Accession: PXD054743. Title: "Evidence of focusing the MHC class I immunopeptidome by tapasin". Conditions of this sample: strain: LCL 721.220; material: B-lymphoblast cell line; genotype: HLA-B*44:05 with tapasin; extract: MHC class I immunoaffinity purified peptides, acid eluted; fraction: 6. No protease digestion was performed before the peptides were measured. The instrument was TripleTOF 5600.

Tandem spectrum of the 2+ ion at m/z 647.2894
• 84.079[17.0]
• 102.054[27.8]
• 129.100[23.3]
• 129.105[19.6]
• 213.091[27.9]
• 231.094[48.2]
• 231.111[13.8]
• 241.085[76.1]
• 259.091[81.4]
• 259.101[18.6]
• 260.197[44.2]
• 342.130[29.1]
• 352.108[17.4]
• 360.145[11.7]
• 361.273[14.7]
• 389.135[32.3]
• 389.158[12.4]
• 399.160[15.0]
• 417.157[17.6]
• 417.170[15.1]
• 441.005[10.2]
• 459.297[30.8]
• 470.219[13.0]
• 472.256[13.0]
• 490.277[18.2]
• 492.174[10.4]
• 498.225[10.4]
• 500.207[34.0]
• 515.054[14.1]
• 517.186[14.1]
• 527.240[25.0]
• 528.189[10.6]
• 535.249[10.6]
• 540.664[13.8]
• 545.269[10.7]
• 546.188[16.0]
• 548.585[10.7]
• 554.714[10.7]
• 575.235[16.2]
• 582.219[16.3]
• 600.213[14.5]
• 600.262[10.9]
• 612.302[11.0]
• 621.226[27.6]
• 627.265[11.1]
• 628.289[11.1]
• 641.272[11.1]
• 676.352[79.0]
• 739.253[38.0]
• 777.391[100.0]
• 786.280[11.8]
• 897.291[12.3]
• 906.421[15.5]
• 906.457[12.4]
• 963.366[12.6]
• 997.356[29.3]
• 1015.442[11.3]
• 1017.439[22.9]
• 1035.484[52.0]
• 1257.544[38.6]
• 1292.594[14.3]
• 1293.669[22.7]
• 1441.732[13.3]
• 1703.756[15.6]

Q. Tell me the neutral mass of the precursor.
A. Using (m/z − 1.00728) × 2, the mass is 1292.564 Da.

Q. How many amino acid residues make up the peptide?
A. Residues: 11.

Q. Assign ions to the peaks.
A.
260.197	y2
676.352	y6
777.391	y7
906.457	y8
1035.484	y9
259.091	b2
517.186	b4
241.085	b2-H2O
600.213	b5-H2O
786.280	b7-H2O
102.054	a1
231.094	a2
360.145	a3

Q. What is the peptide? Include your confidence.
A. EEEETGEETKL
Certainty: confident

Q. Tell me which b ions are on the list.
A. b2 and b4.